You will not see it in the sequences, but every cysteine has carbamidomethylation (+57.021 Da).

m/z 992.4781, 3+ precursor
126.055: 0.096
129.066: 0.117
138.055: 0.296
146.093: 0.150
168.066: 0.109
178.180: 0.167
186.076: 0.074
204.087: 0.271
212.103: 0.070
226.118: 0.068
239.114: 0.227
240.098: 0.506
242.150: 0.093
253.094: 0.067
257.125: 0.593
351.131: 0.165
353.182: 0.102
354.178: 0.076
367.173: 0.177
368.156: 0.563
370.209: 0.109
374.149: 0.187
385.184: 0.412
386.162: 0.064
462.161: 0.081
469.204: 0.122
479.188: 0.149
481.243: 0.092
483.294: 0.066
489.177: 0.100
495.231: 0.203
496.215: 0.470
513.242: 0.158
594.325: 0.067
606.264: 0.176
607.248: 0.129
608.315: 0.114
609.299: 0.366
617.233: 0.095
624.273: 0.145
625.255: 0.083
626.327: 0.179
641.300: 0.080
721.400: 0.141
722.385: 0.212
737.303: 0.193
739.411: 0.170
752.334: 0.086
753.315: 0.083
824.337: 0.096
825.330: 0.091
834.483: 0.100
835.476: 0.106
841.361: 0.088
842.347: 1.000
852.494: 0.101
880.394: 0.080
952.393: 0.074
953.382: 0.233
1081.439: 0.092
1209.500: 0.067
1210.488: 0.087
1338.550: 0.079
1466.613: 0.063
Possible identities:
#1 QQQQLLIQQQQQQQQQ[Deamidated]QPQQN[Deamidated]HMS | very low
#2 QQQQLLIQQQQQQQQ[Deamidated]QQPQQN[Deamidated]HMS | very low
#3 QQQQLLIQQQQQQQ[Deamidated]QQQPQQN[Deamidated]HMS | very low
#4 QQQQLLIQQQQQQQQQQPQQN[Deamidated]HMS via the M+1 peak | very low
Ions assigned, taking the likeliest candidate: y7 = 842.347, b2 = 257.125, b3-NH3 = 368.156, b2-NH3 = 240.098, b4-NH3 = 496.215, b3 = 385.184, b5-NH3 = 609.299, y8-NH3 = 953.382, b2-H2O = 239.114, b6-NH3 = 722.385, b4-H2O = 495.231, internal-PQQN[Deamidated]HM = 737.303, y3 = 374.149, b5 = 626.327, b3-H2O = 367.173, internal-PQQN[Deamidated]H = 606.264, b6 = 739.411, b4 = 513.242, b6-H2O = 721.400, internal-PQQN[Deamidated] = 469.204, b5-H2O = 608.315, internal-QQL = 370.209, b7-NH3 = 835.476, b7 = 852.494, y4 = 489.177, b7-H2O = 834.483, y7-H2O = 824.337, y5 = 617.233, internal-QL = 242.150, y9-H2O = 1081.439, y10-NH3 = 1210.488, y11-NH3 = 1338.550, internal-QPQ = 354.178, y8-H2O = 952.393, internal-QP = 226.118, internal-N[Deamidated]H = 253.094, y10-H2O = 1209.500, internal-QQLL = 483.294

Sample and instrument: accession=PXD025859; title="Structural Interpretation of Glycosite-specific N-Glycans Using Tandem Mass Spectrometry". Experimental condition: organism: Mus musculus; material: brain; treatment: hexosaminidase. Proteolytic enzyme: trypsin. These are HCD spectra acquired on Orbitrap Fusion Lumos.